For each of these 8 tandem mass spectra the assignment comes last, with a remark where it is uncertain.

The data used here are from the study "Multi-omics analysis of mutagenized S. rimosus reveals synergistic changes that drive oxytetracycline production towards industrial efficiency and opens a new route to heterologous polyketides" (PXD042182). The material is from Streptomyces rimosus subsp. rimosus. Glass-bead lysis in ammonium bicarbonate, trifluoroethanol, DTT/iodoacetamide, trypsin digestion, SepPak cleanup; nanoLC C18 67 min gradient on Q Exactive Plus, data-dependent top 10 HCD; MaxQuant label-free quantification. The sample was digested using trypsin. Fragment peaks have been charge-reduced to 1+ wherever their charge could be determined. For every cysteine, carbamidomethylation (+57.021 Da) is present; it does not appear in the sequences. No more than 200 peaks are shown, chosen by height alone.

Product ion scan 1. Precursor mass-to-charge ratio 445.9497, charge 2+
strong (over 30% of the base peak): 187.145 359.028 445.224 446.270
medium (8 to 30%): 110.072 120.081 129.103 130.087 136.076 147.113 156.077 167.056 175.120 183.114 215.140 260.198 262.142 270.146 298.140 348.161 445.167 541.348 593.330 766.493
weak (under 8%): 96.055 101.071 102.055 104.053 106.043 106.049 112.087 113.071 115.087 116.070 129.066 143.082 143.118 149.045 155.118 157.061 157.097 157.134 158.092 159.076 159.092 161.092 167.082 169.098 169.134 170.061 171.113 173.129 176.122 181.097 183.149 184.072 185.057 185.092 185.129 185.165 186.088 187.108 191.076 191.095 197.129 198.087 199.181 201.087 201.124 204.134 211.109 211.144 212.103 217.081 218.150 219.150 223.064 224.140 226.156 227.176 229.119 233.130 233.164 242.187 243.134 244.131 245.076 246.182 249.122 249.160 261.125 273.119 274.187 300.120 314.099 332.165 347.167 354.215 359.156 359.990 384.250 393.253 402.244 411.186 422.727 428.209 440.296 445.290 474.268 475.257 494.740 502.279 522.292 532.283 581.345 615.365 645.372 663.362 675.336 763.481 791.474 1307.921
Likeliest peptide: no reliable match

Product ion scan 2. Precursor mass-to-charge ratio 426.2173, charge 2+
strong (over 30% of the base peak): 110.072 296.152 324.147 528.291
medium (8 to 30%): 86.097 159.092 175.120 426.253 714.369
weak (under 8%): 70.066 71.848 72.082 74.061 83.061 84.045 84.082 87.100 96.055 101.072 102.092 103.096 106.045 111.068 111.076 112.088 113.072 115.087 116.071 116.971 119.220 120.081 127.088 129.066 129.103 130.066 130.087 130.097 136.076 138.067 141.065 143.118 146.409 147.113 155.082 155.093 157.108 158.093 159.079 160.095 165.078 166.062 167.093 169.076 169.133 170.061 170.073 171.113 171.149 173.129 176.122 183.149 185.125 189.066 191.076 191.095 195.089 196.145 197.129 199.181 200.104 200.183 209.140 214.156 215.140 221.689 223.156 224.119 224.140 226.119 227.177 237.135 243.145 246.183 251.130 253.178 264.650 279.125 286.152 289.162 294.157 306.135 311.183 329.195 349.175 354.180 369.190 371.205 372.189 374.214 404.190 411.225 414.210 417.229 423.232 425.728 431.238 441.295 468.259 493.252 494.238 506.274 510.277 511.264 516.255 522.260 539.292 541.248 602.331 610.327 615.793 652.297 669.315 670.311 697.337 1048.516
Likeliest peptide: HWPGAQR (90%)
Annotation:
y5 528.29
imm(H) 110.07
a2 296.15
b2 324.15
imm(W) 159.09
y1 175.12
y6 714.37
y5-NH3 511.26
imm(P) 70.07
internal-PGAQ 354.18
y4 431.24
imm(Q) 101.07
y5 2+ 264.65
internal-PG 155.08
imm(Q-NH3) 84.05
imm(R-NH3) 112.09
internal-PGA 226.12
imm(H) iso1 111.08
y2-NH3 286.15
b2-H2O 306.14
y6-NH3 2+ 349.18
internal-AQ 200.10
imm(W) iso1 160.10
y1-NH3 158.09
y3 374.21
internal-GA 129.07
y1-H2O 157.11
y4-NH3 414.21
y1 iso1 176.12
internal-PG-CO 127.09

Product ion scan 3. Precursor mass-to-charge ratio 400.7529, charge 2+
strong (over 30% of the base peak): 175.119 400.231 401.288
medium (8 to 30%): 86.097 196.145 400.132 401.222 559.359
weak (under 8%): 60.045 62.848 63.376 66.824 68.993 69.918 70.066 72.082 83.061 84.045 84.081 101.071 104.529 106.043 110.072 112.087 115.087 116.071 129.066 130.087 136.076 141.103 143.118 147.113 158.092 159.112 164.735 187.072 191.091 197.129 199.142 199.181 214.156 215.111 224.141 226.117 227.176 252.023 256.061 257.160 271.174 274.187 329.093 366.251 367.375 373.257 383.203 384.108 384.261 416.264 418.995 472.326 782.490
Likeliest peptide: QISVVVR (90%)
Annotation:
y1 175.12
imm(L/I) 86.10
y5 559.36
imm(V) 72.08
y3 373.26
y1-NH3 158.09
y5-H2O 2+ 271.17
imm(Q-NH3) 84.05
a2 214.16
imm(R-NH3) 112.09
y2 274.19
y4 472.33
imm(S) 60.05
a1 101.07
internal-VV 199.14
b2-H2O 224.14
y2-NH3 257.16

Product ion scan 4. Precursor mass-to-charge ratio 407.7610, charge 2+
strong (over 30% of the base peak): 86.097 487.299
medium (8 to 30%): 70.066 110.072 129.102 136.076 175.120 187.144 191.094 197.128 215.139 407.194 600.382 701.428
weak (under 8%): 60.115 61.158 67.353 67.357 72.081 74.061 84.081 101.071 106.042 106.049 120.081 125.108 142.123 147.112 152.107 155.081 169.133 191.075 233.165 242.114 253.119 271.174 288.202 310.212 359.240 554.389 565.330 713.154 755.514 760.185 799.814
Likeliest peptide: LTIQALR (95%)
Annotation:
imm(L/I) 86.10
y4 487.30
y5 600.38
a2 187.14
y1 175.12
b2 215.14
y6 701.43
b2-H2O 197.13
y3 359.24
imm(T) 74.06
y2 288.20
y2-NH3 271.17
b3-H2O 310.21
imm(Q) 101.07

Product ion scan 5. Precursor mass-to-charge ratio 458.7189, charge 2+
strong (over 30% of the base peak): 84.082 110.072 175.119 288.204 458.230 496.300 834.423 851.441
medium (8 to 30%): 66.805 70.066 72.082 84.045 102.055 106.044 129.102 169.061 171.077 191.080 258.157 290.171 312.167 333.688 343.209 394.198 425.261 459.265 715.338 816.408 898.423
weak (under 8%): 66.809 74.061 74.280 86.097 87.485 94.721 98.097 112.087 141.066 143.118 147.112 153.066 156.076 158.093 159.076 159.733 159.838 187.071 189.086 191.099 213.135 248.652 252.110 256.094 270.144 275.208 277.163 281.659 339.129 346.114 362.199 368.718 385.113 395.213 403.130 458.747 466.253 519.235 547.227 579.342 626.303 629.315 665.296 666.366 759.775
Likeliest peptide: EGSM(+15.99)AHLR (95%)
Annotation:
imm(H) 110.07
y1 175.12
y4 496.30
y2 288.20
y3 425.26
y7 2+ 394.20
a1 102.06
b2-H2O 169.06
imm(E-H2O) 84.05
b3-H2O 256.09
imm(R-NH3) 112.09
y1-NH3 158.09
imm(L/I) 86.10
b4-H2O 403.13
y4 2+ 248.65
b2 187.07
y7-CH4SO 2+ 362.20
y6-CH4SO 666.37
a2 159.08
y5-NH3 626.30

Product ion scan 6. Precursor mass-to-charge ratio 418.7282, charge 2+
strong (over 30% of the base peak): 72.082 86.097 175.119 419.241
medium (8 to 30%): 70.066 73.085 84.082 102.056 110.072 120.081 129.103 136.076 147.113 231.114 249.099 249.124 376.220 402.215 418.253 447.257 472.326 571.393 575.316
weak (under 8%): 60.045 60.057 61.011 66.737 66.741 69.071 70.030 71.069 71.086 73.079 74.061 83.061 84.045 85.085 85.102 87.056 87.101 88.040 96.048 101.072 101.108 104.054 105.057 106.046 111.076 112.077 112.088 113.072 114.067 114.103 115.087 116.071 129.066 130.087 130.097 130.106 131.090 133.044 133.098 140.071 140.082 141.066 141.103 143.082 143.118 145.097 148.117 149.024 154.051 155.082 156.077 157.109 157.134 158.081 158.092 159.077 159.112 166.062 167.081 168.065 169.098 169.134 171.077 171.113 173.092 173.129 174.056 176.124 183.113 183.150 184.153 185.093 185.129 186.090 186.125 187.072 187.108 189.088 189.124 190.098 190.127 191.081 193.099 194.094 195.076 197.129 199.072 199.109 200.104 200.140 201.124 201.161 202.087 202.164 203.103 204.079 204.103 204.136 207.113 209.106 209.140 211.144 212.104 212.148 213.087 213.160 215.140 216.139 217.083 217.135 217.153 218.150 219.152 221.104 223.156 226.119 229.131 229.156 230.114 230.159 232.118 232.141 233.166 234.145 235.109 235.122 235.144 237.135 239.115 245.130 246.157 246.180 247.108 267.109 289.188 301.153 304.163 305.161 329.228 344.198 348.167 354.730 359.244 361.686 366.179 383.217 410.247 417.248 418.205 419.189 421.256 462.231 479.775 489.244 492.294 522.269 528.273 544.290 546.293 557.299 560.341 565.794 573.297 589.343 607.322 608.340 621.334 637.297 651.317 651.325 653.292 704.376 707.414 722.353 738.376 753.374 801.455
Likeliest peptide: EFIASAAK (95%)
Annotation:
imm(L/I) 86.10
y5 447.26
y1-H2O 129.10
imm(K-NH3) 84.08
imm(F) 120.08
y1 147.11
y4 376.22
a2 249.12
a1 102.06
y2 218.15
y1-NH3 130.09
y6 560.34
imm(E-H2O) 84.05
y2-NH3 201.12
internal-ASA 230.11
y3 289.19
imm(L/I) iso1 87.10
internal-ASA-H2O 212.10
internal-ASAA 301.15
y2-H2O 200.14
imm(S) 60.05
imm(K) 101.11
imm(K-NH3) iso1 85.09
y7 707.41
y1-NH3 iso1 131.09
y2 iso1 219.15
y1 iso1 148.12
y1-H2O iso1 130.11

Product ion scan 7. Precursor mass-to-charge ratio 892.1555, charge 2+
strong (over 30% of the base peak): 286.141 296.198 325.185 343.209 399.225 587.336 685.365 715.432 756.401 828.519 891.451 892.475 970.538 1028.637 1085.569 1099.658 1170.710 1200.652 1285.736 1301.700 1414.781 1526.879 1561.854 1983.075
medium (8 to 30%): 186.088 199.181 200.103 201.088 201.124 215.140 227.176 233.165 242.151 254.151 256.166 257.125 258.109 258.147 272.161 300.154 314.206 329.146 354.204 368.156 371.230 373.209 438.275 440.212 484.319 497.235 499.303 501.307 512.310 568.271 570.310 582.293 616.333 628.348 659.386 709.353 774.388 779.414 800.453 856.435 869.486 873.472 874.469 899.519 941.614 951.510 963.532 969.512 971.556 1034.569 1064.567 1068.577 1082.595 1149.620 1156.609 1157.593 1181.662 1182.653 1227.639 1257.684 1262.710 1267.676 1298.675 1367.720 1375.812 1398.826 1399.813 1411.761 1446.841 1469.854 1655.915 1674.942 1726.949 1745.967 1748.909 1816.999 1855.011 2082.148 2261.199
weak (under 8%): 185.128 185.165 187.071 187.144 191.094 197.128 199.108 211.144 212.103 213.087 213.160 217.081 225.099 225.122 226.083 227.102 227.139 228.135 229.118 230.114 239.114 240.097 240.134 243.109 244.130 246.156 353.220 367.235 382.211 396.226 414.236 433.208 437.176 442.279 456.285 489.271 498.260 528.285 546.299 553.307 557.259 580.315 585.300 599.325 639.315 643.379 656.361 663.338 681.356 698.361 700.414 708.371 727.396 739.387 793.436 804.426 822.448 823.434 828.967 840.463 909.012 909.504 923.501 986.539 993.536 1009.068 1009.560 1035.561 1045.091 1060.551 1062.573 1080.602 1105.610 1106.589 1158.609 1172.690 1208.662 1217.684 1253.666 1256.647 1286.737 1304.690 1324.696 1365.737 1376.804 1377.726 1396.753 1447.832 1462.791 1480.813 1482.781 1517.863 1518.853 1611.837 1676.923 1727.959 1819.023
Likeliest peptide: none found

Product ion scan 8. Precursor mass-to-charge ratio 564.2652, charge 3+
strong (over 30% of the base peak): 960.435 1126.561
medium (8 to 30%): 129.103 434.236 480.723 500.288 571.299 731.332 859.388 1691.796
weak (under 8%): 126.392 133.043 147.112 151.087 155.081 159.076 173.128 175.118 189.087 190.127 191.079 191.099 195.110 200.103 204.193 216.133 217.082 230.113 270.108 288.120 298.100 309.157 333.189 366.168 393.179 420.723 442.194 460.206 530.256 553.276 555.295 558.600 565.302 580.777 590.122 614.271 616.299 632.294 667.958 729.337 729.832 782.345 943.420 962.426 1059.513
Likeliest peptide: no peptide assigned